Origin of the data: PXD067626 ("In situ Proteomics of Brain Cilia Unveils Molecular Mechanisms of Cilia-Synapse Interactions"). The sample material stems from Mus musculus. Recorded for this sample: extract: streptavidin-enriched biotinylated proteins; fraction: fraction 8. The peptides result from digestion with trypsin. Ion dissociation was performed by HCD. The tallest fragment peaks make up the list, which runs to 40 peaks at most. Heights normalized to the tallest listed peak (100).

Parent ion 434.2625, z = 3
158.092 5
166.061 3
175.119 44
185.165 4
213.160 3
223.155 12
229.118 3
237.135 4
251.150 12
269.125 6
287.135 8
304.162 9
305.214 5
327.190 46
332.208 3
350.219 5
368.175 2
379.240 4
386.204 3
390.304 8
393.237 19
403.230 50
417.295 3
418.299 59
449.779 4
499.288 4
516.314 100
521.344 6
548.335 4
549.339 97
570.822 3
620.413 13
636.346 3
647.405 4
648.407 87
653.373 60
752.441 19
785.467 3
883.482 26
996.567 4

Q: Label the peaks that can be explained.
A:
y1-NH3	158.092
y1	175.119
int. LV-CO	185.165
int. LV	213.160
int. HL-CO	223.155
int. VE	229.118
int. VH	237.135
int. HL	251.150
y2-NH3	287.135
y2	304.162
whole tag	305.214
y5++	327.190
int. VHL	350.219
int. MVH	368.175
y3-NH3	386.204
a1	390.304
b4++	393.237
y3	403.230
b1	418.299
b5++	449.779
y4-NH3	499.288
y4	516.314
a2	521.344
b2	549.339
a3	620.413
y5-NH3	636.346
b3	648.407
y5	653.373
y6	752.441
b4	785.467
y7	883.482

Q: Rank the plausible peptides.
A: (tmtpro)-LMVHLVER
Confidence in the match: 0.99

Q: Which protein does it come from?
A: Serine/threonine-protein kinase 25 (Stk25, Q9Z2W1), residues 404 to 411.

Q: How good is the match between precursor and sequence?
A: Using the theoretical m/z of 434.2625, one obtains an error of -0.1 ppm.

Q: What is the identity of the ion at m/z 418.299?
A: m/z 418.299 corresponds to b1, i.e. the first residue (L), charge 1+.